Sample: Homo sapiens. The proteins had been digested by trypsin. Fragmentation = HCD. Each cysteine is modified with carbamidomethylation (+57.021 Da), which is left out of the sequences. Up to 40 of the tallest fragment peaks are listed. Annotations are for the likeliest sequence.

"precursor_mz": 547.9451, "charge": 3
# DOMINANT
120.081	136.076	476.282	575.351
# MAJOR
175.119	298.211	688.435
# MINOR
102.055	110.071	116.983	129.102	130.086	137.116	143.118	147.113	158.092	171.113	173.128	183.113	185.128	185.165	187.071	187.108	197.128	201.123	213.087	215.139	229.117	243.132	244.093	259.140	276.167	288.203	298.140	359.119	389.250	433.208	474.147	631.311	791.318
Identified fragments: 175.119 y1, 276.167 y2, 389.250 y3, 476.282 y4, 575.351 y5, 688.435 y6, 433.208 b4, 791.318 b7, 158.092 y1-NH3, 259.140 y2-NH3, 143.118 GI-CO internal, 171.113 GI internal, 173.128 SL-CO internal, 183.113 SL-H2O internal, 187.108 VS internal, 197.128 LT-H2O internal, 201.123 SL internal, 215.139 LT internal, 229.117 ID internal, 244.093 DQ internal, 359.119 DDQ internal, 474.147 DDQD internal, 120.081 Imm-F, 136.076 Imm-Y
Top candidate: FGIDDQDYLVSLTR
Match confidence: confident, 99%
Modifications: none | Molecular formula: C73H112N18O25 | Mass error: +5.4 ppm | Explained intensity: 75% | Neutral mass: 1640.813 Da